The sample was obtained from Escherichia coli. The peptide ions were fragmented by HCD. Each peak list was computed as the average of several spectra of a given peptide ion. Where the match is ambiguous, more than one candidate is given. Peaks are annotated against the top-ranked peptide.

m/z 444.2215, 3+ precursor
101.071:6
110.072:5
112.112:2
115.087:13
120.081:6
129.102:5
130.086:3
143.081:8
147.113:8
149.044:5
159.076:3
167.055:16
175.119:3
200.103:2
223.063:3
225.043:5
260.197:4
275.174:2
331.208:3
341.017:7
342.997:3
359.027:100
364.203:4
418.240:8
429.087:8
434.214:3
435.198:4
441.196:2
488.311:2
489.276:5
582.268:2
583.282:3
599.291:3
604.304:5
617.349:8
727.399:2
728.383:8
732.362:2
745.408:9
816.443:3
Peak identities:
| m/z | ion |
|---|---|
| 175.119 | y1 |
| 331.208 | y3 |
| 418.240 | y4 |
| 489.276 | y5 |
| 604.304 | y6 |
| 732.362 | y7 |
| 599.291 | b5 |
| 434.214 | b4-H2O |
| 435.198 | b4-NH3 |
| 582.268 | b5-NH3 |
| 101.071 | a1 |
| 110.072 | imm(H) |
| 120.081 | imm(F) |
Assignment: QSVHFQN[+0.9840]ASGVR - high, 99%
Residues whose order the peaks leave open: Q1-F5, G10-V11